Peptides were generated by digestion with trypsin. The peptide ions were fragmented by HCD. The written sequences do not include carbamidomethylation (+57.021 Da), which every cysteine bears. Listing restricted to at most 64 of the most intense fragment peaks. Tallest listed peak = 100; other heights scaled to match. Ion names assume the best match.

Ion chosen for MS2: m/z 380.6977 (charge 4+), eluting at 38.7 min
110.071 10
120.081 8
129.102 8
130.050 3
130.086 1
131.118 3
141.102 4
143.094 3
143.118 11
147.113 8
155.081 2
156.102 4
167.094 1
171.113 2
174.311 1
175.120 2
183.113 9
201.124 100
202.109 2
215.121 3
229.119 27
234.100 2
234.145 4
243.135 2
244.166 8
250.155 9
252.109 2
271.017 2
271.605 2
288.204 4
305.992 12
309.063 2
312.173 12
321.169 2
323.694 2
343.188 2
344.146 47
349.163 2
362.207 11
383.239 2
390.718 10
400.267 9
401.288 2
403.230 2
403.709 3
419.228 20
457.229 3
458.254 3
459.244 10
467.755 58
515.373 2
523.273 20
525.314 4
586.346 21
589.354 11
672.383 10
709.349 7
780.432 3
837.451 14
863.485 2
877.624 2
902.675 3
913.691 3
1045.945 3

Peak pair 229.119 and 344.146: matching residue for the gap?
Gap 115.027: aspartate (D), residue mass 115.027.

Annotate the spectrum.
147.113 (y1+) | 244.166 (y2+) | 400.267 (y3+) | 586.346 (y4+) | 362.207 (y5++) | 780.432 (y6+) | 390.718 (y6++) | 837.451 (y7+) | 419.228 (y7++) | 467.755 (y8++) | 312.173 (y8+++) | 229.119 (b2+) | 344.146 (b3+) | 457.229 (b4+) | 129.102 (y1-H2O+) | 130.086 (y1-NH3+) | 383.239 (y3-NH3+) | 459.244 (y8-NH3++) | 523.273 (y9-H2O++) | 201.124 (a2+) | 155.081 (int(PG)) | 243.135 (int(IE)) | 252.109 (int(GGH)) | 343.188 (int(WR)) | 349.163 (int(PGGH)) | 110.071 (Imm-H)

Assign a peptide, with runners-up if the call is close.
1. DLDIEPGGHWRPK [0.99]

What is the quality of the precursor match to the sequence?
Theory gives m/z 380.6968; the error is then +2.5 ppm.

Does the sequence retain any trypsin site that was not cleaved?
No.

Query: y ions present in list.
y1, y2, y3, y4, y5, y6, y7 and y8.

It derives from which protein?
Beta-1,4-galactosyltransferase 6 (B4GALT6, Q9UBX8), residues 138 to 150.